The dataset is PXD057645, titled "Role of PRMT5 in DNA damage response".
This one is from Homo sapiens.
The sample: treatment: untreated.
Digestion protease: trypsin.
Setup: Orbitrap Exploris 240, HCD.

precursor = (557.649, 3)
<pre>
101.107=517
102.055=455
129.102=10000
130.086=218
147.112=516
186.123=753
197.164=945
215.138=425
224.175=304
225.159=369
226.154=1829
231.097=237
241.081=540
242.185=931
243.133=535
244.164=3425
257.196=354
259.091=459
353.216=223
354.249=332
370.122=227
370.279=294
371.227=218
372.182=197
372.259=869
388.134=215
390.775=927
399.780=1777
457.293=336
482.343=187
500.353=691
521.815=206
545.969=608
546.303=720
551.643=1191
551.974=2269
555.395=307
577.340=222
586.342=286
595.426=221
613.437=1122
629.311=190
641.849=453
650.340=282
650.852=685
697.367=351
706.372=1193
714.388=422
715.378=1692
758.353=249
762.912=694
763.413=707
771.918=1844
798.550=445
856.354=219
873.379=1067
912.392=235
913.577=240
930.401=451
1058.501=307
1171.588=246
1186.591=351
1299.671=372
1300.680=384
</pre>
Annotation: 147.112 (y1); 244.164 (y2); 372.259 (y3); 500.353 (y4); 613.437 (y5); 798.550 (y7); 399.780 (y7++); 913.577 (y8); 457.293 (y8++); 521.815 (y9++); 650.852 (y11++); 715.378 (y12++); 771.918 (y13++); 242.185 (b2); 371.227 (b3); 629.311 (b5); 758.353 (b6); 873.379 (b7); 930.401 (b8); 1058.501 (b9); 1171.588 (b10); 1299.671 (b11); 650.340 (b11++); 714.388 (b12++); 762.912 (b13++); 129.102 (y1-H2O); 130.086 (y1-NH3); 226.154 (y2-H2O); 354.249 (y3-H2O); 482.343 (y4-H2O); 641.849 (y11-H2O++); 706.372 (y12-H2O++); 224.175 (b2-H2O); 225.159 (b2-NH3); 353.216 (b3-H2O); 856.354 (b7-NH3); 912.392 (b8-H2O); 101.107 (a1); 551.643 (precursor-H2O+++); 551.974 (precursor-NH3+++); 186.123 (int GK); 215.138 (int LE-CO); 231.097 (int EE-CO); 241.081 (int EE-H2O); 243.133 (int LE); 257.196 (int KK); 259.091 (int EE); 370.122 (int EEE-H2O); 370.279 (int KLK); 388.134 (int EEE); 102.055 (immonium E); 763.413 (b13++ isotope); 1300.680 (b11 isotope)
Suggested sequence: KLEEEEDGKLKKPK
Confidence: 99%
Next best: none
Formula: C73H127N19O25
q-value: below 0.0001
Source protein: DNA topoisomerase 1 (TOP1, P11387)
Taxon: Homo sapiens
Observed mass: 1669.925 Da
Stretches of unproven order: none